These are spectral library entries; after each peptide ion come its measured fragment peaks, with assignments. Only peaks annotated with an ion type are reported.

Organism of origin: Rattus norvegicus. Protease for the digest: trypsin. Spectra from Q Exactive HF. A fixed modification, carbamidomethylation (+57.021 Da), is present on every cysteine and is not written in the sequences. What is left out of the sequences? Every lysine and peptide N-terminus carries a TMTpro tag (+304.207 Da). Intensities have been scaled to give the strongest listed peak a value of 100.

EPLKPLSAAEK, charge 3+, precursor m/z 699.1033
305.2146 = 30 "intact tag"
434.2572 = 62 "b1"
451.3202 = 45 "y1"
580.3626 = 15 "y2"
643.4479 = 14 "internal PLK"
644.3906 = 13 "b3"
651.4002 = 21 "y3"
722.4373 = 17 "y4"
809.4687 = 30 "y5"
1019.6066 = 100 "y7"
1048.7010 = 16 "a4"
1076.6967 = 65 "b4"
1373.8651 = 11 "b7"
1451.9091 = 13 "y8"
1662.0457 = 67 "y10"
Probability correct: 99%

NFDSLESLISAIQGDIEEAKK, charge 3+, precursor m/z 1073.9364
120.0808 = 14 "imm(F)"
305.2144 = 11 "intact tag"
451.3200 = 35 "y1"
681.3536 = 15 "b3"
768.3856 = 11 "b4"
863.4598 = 8 "b5-H2O"
881.4675 = 16 "b5"
883.6219 = 7 "y2"
954.6586 = 11 "y3"
1010.5100 = 28 "b6"
1079.5337 = 31 "b7-H2O"
1083.7023 = 7 "y4"
1097.5438 = 29 "b7"
1192.6173 = 24 "b8-H2O"
1210.6289 = 22 "b8"
1212.7433 = 12 "y5"
1323.7096 = 22 "b9"
1325.8306 = 12 "y6"
1463.7695 = 8 "b11-H2O"
1497.8767 = 22 "y8"
1625.9362 = 21 "y9"
1739.0195 = 10 "y10"
1897.0892 = 12 "y12"
3219.7915 = 100 "precursor"
Probability correct: 99%

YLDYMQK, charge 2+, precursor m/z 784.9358
136.0757 = 4 "imm(Y)"
305.2146 = 19 "intact tag"
440.2830 = 14 "a1"
451.3201 = 29 "y1"
468.2780 = 33 "b1"
562.3522 = 5 "y2-NH3"
579.3788 = 18 "y2"
581.3622 = 13 "b2"
696.3893 = 56 "b3"
710.4199 = 19 "y3"
831.4568 = 7 "a4"
859.4525 = 29 "b4"
873.4827 = 31 "y4"
962.4995 = 6 "a5"
988.5098 = 16 "y5"
990.4934 = 23 "b5"
1090.5566 = 4 "a6"
1101.5941 = 15 "y6"
1118.5492 = 17 "b6"
1568.8630 = 100 "precursor"
Probability correct: 99%

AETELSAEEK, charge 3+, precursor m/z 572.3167
159.0764 = 6 "internal SA"
173.0918 = 5 "internal AE-CO"
201.0870 = 5 "internal AE"
305.2146 = 8 "intact tag"
376.2515 = 8 "b1"
451.3199 = 42 "y1"
505.2941 = 16 "b2"
562.3521 = 12 "y2-H2O"
580.3626 = 36 "y2"
588.3312 = 19 "b3-H2O"
606.3419 = 23 "b3"
691.3965 = 10 "y3-H2O"
707.3900 = 9 "a4"
709.4052 = 23 "y3"
717.3738 = 17 "b4-H2O"
735.3845 = 100 "b4"
780.4424 = 11 "y4"
820.4743 = 3 "a5"
848.4676 = 18 "b5"
867.4745 = 10 "y5"
917.4894 = 22 "b6-H2O"
935.5004 = 10 "b6"
988.5261 = 3 "b7-H2O"
Probability correct: 99%